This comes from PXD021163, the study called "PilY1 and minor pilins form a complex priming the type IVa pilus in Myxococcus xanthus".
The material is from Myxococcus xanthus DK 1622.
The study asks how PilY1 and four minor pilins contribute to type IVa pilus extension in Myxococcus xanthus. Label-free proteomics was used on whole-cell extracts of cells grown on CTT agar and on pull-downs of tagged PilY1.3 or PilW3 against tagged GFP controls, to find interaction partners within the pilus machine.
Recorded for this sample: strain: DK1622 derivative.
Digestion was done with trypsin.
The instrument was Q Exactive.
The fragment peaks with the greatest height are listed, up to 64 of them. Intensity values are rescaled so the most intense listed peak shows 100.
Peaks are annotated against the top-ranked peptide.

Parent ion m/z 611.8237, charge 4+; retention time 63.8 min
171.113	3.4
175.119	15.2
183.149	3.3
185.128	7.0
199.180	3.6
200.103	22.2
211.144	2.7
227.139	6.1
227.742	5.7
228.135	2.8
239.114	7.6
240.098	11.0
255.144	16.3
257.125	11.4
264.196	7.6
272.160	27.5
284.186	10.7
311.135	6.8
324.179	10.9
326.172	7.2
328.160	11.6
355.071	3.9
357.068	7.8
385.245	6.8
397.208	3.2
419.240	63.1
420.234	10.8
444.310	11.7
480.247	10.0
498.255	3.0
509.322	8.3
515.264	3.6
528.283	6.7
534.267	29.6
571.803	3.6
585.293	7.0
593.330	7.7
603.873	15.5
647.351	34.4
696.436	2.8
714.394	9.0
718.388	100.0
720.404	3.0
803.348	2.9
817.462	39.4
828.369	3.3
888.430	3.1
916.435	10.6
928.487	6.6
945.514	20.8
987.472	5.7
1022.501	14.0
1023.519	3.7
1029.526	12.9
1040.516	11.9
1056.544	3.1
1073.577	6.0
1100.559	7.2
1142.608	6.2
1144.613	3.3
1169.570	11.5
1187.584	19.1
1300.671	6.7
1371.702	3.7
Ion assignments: {"718.388": "y6", "419.240": "y3", "817.462": "y7", "647.351": "y5", "534.267": "y4", "272.160": "b3", "200.103": "int(AQ)", "945.514": "y8", "1187.584": "b12", "255.144": "y2-NH3", "175.119": "y1", "1022.501": "b11-H2O", "1040.516": "b11", "328.160": "int(AQQ)", "1169.570": "b12-H2O", "257.125": "int(QQ)", "324.179": "y5++", "585.293": "b12-H2O++", "185.128": "int(AI)", "385.245": "b4", "528.283": "y9-H2O++", "1300.671": "b13", "928.487": "y8-NH3", "1073.577": "y9", "1371.702": "b14", "171.113": "int(VA)", "1144.613": "y10", "1056.544": "y9-NH3", "228.135": "int(QV)"}
Sequences that fit:
#1 SAILVGHSMGSFIAQQVALDFPR (0.99)
Elemental formula: C110H174N30O31S | Calculated mass: 2443.2682 Da | Matched intensity: 69% | Bonds covered: 13 of 22 | Protein: Hydrolase, alpha/beta fold family (MXAN_0201, Q1DFU0) | Protein's organism: Myxococcus xanthus | Residues whose order the peaks leave open: S1-I3, V5-S11, F21-P22